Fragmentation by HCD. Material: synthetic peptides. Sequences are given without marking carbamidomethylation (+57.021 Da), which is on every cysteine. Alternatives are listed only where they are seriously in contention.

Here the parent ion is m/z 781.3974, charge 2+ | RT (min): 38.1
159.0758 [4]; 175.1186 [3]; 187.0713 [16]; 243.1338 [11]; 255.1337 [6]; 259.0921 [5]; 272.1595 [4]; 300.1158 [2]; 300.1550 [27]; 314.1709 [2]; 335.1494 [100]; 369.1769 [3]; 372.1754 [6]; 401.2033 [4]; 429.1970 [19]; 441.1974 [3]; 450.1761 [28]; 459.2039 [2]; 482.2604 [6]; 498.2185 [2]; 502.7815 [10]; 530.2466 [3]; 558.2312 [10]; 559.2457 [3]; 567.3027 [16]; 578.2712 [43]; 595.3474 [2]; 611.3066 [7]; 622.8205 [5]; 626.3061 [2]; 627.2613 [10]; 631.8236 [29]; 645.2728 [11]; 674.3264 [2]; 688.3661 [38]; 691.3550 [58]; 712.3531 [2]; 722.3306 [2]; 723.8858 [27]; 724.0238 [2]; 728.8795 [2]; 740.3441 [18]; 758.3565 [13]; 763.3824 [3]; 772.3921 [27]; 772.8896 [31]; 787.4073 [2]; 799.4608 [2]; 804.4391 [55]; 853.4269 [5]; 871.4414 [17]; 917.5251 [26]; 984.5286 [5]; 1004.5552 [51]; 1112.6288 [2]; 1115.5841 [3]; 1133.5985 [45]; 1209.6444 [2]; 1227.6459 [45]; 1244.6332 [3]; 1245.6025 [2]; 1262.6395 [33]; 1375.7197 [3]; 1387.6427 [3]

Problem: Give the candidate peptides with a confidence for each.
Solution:
* DALEESLLLKDCR, very high, 99%

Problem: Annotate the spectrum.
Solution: 175.12 is y1 +R; 335.15 is y2 +C; 450.18 is y3 +D; 578.27 is y4 +K; 691.36 is y5 +L; 804.44 is y6 +L; 917.53 is y7 +L; 1004.56 is y8 +S; 502.78 is y8++; 1133.60 is y9 +E; 567.30 is y9++; 1262.64 is y10 +E; 631.82 is y10++; 1375.72 is y11 +L; 688.37 is y11++; 723.89 is y12++ +A; 187.07 is b2 +DA; 300.16 is b3 +L; 429.20 is b4 +E; 645.27 is b6 +ES; 758.36 is b7 +L; 871.44 is b8 +L; 984.53 is b9 +L; 1112.63 is b10 +K; 1227.65 is b11 +D; 674.33 is y5-NH3; 787.41 is y6-NH3; 1115.58 is y9-H2O; 1244.63 is y10-H2O; 1245.60 is y10-NH3; 622.82 is y10-H2O++; 627.26 is b6-H2O; 740.34 is b7-H2O; 853.43 is b8-H2O; 1209.64 is b11-H2O; 159.08 is a2; 272.16 is a3; 401.20 is a4; 772.39 is prec-H2O++; 772.89 is prec-NH3++; 243.13 is int. LE; 259.09 is int. EE; 314.17 is int. ALE; 372.18 is int. LEE